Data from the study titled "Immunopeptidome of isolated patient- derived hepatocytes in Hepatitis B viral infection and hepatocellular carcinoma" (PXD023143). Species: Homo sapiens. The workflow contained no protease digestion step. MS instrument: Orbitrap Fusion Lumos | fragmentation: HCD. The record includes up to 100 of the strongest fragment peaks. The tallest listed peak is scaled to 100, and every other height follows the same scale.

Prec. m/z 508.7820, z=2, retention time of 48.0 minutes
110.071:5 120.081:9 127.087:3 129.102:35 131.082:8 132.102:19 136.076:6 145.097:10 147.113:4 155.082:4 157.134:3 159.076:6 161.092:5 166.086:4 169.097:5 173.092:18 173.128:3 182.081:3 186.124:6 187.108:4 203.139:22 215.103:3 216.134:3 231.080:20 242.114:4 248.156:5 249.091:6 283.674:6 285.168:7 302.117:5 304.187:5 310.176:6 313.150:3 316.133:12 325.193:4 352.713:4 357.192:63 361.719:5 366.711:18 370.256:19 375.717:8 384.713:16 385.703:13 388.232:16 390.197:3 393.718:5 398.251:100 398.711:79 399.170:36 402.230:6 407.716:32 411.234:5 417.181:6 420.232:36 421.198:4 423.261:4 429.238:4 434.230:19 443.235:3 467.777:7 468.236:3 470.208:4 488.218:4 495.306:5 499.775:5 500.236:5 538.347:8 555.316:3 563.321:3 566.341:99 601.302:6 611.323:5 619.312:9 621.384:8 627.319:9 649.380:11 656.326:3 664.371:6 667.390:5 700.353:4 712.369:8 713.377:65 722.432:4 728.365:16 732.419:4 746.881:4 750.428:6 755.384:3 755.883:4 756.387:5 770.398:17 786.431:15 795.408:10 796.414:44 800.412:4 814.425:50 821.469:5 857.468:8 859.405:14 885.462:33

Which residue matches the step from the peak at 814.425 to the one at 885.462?
gap=71.037; residue=alanine (A); residue mass=71.037

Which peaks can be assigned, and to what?
y1 +L 132.102
y2 +A 203.139
y3 +T 304.187
y6 +PAM[Oxidation] 619.312
b2 +RQ 285.168
b3 +L 398.251
b4 +P 495.306
b4++ 248.156
b5 +A 566.341
b5++ 283.674
b6 +M[Oxidation] 713.377
b6++ 357.192
b7 +T 814.425
b7++ 407.716
b8 +A 885.462
b8++ 443.235
y6-CH4SO 555.316
y6-H2O 601.302
b6-CH4SO 649.380
b7-CH4SO 750.428
b7-H2O 796.414
b7-H2O++ 398.711
b8-CH4SO 821.469
b8-H2O++ 434.230
a3 370.256
a5 538.347
a7 786.431
a8 857.468
prec-H2O++ 499.775
internal-TA-CO 145.097
internal-TA-H2O 155.082
internal-PA 169.097
internal-TA 173.092
internal-M[Oxidation]T-H2O 231.080
internal-M[Oxidation]T 249.091
internal-PAM[Oxidation] 316.133
internal-PAM[Oxidation]T 417.181
internal-PAM[Oxidation]TA 488.218

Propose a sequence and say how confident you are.
RQLPAM[Oxidation]TAL
Assignment confidence: 0.99
Likely interfering peptide: GTMTGM[Oxidation]LYK (2+, m/z 509.24): y1 147.113, b2 159.076, y2 310.176, y3 423.261, y5 627.319, y6 728.365, y7 859.405